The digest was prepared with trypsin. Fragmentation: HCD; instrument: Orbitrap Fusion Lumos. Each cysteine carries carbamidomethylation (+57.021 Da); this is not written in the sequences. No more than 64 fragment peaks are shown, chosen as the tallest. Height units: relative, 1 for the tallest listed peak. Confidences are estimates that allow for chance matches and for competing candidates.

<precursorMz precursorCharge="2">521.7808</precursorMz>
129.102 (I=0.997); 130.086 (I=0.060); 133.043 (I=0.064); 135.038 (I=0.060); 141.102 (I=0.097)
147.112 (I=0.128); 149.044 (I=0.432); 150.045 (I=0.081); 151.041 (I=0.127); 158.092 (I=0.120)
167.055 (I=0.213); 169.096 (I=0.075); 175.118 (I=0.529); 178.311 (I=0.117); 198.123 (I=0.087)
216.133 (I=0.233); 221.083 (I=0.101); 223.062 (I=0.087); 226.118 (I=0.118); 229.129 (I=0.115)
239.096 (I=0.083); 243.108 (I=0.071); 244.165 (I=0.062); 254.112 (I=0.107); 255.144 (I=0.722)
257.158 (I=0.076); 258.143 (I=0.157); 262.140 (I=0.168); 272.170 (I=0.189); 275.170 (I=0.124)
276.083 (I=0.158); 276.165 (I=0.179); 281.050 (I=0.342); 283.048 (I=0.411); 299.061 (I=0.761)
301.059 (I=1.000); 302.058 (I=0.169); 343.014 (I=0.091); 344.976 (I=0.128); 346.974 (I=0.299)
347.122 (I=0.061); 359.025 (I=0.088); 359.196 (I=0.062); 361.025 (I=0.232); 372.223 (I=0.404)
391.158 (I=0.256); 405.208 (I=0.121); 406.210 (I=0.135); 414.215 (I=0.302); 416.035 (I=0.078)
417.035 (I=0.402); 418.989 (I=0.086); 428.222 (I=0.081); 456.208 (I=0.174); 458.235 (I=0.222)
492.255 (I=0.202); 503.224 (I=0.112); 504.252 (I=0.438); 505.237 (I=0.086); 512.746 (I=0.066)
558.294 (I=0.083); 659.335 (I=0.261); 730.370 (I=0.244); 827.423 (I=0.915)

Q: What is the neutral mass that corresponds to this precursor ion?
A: 1041.547 Da, from (m/z − 1.00728) × 2.

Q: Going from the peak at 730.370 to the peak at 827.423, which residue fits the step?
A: The residue matching the gap of 97.053 is proline (P), residue mass 97.053.

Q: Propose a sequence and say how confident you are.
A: SKPATGEPQK 0.99

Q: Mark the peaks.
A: {"y1+": 147.112, "y2+": 275.170, "y3+": 372.223, "y6+": 659.335, "y7+": 730.370, "y8+": 827.423, "y8++": 414.215, "b2+": 216.133, "y1-H2O+": 129.102, "y1-NH3+": 130.086, "y2-H2O+": 257.158, "y2-NH3+": 258.143, "y8-H2O++": 405.208, "b2-H2O+": 198.123, "int PATGE": 456.208}